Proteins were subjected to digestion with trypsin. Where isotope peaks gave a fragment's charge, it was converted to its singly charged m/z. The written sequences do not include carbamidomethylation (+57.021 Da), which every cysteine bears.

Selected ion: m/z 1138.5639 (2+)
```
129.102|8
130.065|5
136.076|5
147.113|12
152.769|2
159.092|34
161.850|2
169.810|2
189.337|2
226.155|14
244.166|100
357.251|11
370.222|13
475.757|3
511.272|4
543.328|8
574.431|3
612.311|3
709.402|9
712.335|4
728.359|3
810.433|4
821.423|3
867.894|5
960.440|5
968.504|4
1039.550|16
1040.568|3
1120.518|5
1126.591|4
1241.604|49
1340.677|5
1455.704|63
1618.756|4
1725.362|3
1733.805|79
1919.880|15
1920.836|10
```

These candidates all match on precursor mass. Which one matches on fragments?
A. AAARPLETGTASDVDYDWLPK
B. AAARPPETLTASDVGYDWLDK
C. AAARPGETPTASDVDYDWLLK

It is A, AAARPLETGTASDVDYDWLPK. Matches among the b and y ions: 19 for A, 2 for B and 2 for C.

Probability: 0.99
Peak assignments: {"y1-H2O": 129.102, "imm Y": 136.076, "y1": 147.113, "imm W": 159.092, "y2-H2O": 226.155, "y2": 244.166, "y3": 357.251, "b4": 370.222, "b10-H2O^2": 475.757, "b11-H2O^2": 511.272, "y4": 543.328, "b13-H2O^2": 612.311, "b7": 709.402, "b15^2": 728.359, "b8": 810.433, "y6": 821.423, "b18^2": 960.440, "b10": 968.504, "b11": 1039.550, "b12": 1126.591, "b13": 1241.604, "b14": 1340.677, "b15": 1455.704, "b16": 1618.756, "b17": 1733.805, "b18": 1919.880}